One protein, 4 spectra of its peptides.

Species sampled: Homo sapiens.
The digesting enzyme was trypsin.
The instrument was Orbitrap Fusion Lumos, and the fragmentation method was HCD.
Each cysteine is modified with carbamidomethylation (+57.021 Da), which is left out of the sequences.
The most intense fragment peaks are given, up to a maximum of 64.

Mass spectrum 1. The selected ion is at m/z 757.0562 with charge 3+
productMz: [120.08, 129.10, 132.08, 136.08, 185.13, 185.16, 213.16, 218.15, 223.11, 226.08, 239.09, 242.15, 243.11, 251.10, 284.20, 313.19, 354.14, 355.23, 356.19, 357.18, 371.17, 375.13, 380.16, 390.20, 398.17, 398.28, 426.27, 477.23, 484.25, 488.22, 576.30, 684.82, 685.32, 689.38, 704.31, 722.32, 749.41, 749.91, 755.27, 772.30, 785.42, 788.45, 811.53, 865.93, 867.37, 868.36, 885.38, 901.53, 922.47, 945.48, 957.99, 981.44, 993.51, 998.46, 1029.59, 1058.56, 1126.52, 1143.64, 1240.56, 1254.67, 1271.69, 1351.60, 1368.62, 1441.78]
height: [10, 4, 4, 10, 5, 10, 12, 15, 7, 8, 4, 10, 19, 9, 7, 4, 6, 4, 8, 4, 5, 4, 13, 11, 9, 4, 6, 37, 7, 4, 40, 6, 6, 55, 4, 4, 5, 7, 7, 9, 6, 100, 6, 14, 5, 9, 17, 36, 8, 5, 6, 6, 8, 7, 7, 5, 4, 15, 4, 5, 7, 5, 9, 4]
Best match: YSFMENLLQNQIVIVSGDAK - almost certain, 99%
Peak assignments: 120.08 Imm-F; 129.10 y1-H2O; 136.08 Imm-Y; 185.16 int IV-CO; 213.16 int IV; 218.15 y2; 223.11 a2; 242.15 int LQ; 243.11 int QN; 251.10 b2; 355.23 int LLQ; 356.19 int LQN; 357.18 int ENL; 371.17 int QNQ; 375.13 int MEN; 380.16 b3-H2O; 390.20 y4; 398.17 b3; 477.23 y5; 484.25 int LQNQ; 488.22 int MENL; 576.30 y6; 689.38 y7; 755.27 b6-NH3; 772.30 b6; 788.45 y8; 867.37 b7-H2O; 868.36 b7-NH3; 885.38 b7; 901.53 y9; 981.44 b8-NH3; 998.46 b8; 1029.59 y10; 1126.52 b9; 1143.64 y11; 1240.56 b10; 1254.67 y12-NH3; 1271.69 y12; 1351.60 b11-NH3; 1368.62 b11

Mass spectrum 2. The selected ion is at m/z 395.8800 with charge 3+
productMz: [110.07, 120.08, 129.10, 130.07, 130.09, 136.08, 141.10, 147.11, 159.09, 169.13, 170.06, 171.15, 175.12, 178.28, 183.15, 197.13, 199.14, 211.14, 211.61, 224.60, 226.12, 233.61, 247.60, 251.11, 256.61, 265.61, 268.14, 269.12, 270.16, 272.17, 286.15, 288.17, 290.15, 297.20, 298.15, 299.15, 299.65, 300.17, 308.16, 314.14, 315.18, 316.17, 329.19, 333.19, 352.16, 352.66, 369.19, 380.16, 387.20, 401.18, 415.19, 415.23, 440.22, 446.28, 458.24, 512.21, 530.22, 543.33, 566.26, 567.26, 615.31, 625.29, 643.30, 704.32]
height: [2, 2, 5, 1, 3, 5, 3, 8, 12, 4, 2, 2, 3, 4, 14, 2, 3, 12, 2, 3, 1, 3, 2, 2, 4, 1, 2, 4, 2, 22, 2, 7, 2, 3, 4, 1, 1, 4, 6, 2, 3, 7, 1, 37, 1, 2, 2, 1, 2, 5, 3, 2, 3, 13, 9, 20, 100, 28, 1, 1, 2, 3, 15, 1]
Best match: EREDLPIWK - almost certain, 99%
Peak assignments: 129.10 y1-H2O; 130.09 y1-NH3; 147.11 y1; 159.09 Imm-W; 183.15 int LP-CO; 211.14 int LP; 256.61 b4-H2O++; 265.61 b4++; 268.14 b2-H2O; 269.12 b2-NH3; 272.17 y4++; 286.15 b2; 300.17 int IW; 315.18 y2-H2O; 316.17 y2-NH3; 333.19 y2; 387.20 a3; 401.18 int RED; 415.19 b3; 446.28 y3; 512.21 b4-H2O; 530.22 b4; 543.33 y4; 615.31 a5; 625.29 b5-H2O; 643.30 b5

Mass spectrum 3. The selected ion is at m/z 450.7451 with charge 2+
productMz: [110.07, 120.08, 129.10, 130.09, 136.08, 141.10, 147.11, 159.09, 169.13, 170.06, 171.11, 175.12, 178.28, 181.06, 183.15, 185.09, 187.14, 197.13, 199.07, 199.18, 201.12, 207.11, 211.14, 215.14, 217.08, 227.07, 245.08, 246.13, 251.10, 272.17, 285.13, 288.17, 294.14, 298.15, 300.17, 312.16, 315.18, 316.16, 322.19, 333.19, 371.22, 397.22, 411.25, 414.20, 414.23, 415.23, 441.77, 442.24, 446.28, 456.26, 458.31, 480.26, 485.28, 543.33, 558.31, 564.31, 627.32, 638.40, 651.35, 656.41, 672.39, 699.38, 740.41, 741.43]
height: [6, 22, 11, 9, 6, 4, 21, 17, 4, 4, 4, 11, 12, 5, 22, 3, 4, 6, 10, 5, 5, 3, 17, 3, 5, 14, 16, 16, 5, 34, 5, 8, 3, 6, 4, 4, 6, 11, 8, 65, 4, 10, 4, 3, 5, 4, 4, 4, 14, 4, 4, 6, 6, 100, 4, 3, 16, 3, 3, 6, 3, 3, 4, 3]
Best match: EDLPIWK - almost certain, 99%
Peak assignments: 129.10 y1-H2O; 130.09 y1-NH3; 147.11 y1; 159.09 Imm-W; 183.15 int LP-CO; 211.14 int LP; 217.08 a2; 227.07 b2-H2O; 245.08 b2; 272.17 y4++; 300.17 int IW; 315.18 y2-H2O; 316.16 y2-NH3; 333.19 y2; 397.22 int PIW; 446.28 y3; 543.33 y4; 656.41 y5

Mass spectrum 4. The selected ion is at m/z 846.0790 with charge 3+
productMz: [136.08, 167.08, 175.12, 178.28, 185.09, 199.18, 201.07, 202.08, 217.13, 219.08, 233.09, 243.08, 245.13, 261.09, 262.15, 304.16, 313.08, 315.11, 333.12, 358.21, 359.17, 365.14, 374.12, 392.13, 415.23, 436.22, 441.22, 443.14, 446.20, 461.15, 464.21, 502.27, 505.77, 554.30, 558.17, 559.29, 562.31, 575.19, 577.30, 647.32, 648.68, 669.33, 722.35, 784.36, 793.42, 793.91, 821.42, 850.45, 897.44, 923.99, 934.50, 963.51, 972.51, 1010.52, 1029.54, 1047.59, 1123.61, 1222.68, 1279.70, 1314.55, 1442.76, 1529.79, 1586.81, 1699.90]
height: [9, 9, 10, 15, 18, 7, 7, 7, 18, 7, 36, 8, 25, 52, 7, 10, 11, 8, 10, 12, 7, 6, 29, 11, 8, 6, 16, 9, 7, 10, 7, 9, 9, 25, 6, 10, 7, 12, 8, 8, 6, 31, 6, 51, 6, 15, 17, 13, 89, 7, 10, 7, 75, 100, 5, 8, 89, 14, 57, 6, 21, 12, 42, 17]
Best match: EMMSNPFLGSYGVIILDDIHER - almost certain, 99%
Peak assignments: 136.08 Imm-Y; 175.12 y1; 201.07 int MS-H2O; 202.08 int SN; 217.13 int PF-CO; 219.08 int MS; 233.09 a2; 243.08 b2-H2O; 245.13 int PF; 261.09 b2; 304.16 y2; 315.11 int MSN-H2O; 333.12 int MSN; 358.21 int PFL; 359.17 int NPF; 365.14 int GSYG; 374.12 b3-H2O; 392.13 b3; 415.23 int PFLG; 441.22 y3; 446.20 int SNPF; 461.15 b4-H2O; 502.27 int PFLGS; 505.77 y8++; 554.30 y4; 562.31 y9++; 575.19 b5-H2O; 669.33 y5; 784.36 y6; 793.91 y14++; 850.45 y15++; 897.44 y7; 923.99 y16++; 963.51 y17-H2O++; 972.51 y17++; 1010.52 y8; 1029.54 y18++; 1123.61 y9; 1222.68 y10; 1279.70 y11; 1314.55 b12; 1442.76 y12; 1529.79 y13; 1586.81 y14; 1699.90 y15

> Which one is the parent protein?
Putative pre-mRNA-splicing factor ATP-dependent RNA helicase DHX32 (DHX32, Q7L7V1).

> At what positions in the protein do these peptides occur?
EREDLPIWK (58-66), EDLPIWK (60-66), YSFMENLLQNQIVIVSGDAK (69-88), EMMSNPFLGSYGVIILDDIHER (169-190).

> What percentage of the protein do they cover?
They cover 7% of the protein, 51 of its 743 residues.